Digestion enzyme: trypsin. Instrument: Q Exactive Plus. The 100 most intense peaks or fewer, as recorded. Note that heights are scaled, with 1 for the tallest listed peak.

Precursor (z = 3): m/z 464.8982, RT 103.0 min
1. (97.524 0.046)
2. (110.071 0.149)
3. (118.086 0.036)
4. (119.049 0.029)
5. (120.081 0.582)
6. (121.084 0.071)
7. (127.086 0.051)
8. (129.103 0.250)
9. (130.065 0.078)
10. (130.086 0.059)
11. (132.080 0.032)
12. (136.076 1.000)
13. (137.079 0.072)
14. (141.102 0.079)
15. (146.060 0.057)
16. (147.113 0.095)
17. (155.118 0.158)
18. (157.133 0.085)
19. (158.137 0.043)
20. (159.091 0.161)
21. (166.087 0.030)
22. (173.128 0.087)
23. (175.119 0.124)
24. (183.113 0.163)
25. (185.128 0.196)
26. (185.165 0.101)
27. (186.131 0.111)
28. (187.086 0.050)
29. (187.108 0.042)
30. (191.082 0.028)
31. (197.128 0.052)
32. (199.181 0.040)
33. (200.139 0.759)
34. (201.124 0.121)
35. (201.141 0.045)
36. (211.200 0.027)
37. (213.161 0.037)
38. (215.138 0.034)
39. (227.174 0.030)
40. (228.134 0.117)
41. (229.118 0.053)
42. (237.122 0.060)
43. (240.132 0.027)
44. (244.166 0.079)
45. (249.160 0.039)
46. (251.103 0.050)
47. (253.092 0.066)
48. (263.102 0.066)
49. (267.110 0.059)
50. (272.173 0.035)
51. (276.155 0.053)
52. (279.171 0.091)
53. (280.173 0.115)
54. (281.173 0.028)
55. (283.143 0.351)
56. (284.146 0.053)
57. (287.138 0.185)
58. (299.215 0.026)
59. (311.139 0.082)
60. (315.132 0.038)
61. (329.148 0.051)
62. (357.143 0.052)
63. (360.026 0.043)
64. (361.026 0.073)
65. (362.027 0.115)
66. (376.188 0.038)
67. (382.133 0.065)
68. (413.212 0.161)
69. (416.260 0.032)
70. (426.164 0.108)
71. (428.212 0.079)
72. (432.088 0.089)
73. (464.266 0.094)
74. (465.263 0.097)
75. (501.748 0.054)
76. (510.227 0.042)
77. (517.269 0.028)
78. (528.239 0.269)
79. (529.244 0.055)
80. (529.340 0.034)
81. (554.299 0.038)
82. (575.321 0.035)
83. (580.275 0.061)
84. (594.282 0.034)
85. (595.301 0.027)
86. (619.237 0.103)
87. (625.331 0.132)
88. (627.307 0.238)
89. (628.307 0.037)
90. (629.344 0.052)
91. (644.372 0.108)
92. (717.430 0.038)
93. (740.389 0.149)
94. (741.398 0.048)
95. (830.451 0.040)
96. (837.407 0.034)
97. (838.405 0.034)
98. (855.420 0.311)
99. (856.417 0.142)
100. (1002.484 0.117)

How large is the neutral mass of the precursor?
Take the m/z, subtract 1.00728, multiply what remains by 3, and you get 1391.673 Da.

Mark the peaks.
y1 at 147.113, y2 at 276.155, y3 at 413.212, y4 at 528.239, y5 at 627.307, y6 at 740.389, y7 at 855.420, y7++ at 428.212, y8 at 1002.484, y8++ at 501.748, b2 at 228.134, y1-H2O at 129.103, y1-NH3 at 130.086, y2-NH3++ at 130.065, y4-H2O at 510.227, y7-H2O at 837.407, a2 at 200.139, internal-LV-CO at 185.165, internal-DL-CO at 201.124, internal-LV at 213.161, internal-DL at 229.118, internal-DH at 253.092, internal-FD at 263.102, internal-HE at 267.110, internal-YF-CO at 283.143, internal-YF at 311.139, internal-FDL at 376.188, internal-DHE at 382.133, internal-YFD at 426.164, immonium H at 110.071, immonium F at 120.081, immonium Y at 136.076, immonium F isotope at 121.084, immonium Y isotope at 137.079, a2 isotope at 201.141, internal-YF-CO isotope at 284.146, y4 isotope at 529.244, y5 isotope at 628.307, y6 isotope at 741.398, y7-H2O isotope at 838.405, y7 isotope at 856.417

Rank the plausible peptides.
NIYFDLVDHEK [near certain, 99%]

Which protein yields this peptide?
Ubiquitin C-terminal hydrolase 13 (UBP13, Q84WU2), residues 583 to 593 (other genes whose proteins hold it: 3).

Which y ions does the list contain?
y1, y2, y3, y4, y5, y6, y7 and y8.

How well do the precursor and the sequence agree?
Error +0.5 ppm vs. calculated m/z 464.8980.

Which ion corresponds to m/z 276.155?
That's y2 at m/z 276.155, in other words the last 2 residues (EK), charge 1+.